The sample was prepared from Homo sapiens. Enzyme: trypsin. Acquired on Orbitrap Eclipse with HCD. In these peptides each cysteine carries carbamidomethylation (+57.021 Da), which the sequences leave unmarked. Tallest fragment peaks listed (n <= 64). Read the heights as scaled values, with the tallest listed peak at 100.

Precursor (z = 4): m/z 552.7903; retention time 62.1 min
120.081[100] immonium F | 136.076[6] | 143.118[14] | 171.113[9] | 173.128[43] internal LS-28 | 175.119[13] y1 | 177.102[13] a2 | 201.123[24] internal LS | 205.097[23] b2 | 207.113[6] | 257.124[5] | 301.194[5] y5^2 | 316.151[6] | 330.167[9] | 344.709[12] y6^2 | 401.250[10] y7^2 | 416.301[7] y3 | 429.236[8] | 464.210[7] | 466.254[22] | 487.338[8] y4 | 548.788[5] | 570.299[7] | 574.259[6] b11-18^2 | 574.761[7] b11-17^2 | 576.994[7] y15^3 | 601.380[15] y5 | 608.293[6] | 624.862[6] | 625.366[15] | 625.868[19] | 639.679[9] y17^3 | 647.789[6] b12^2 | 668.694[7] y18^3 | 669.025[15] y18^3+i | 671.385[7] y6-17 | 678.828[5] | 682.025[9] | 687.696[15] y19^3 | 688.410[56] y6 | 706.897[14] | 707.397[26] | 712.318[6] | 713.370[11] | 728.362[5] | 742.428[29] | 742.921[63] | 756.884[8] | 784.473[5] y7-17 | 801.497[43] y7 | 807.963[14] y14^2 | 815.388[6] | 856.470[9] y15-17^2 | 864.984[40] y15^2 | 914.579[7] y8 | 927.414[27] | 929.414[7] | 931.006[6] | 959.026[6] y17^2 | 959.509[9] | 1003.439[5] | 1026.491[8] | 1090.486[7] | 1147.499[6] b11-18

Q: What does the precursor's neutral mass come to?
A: In daltons, 2207.132, from (m/z − 1.00728) × 4.

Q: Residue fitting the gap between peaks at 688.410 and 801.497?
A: Gap of 113.087 observed, consistent with residue mass 113.084 for leucine or isoleucine (L/I).

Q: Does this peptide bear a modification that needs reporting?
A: None to report.

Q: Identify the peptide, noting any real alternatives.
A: FGSGMNMGRINEILSNALKR (secure)

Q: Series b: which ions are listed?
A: b2 and b12.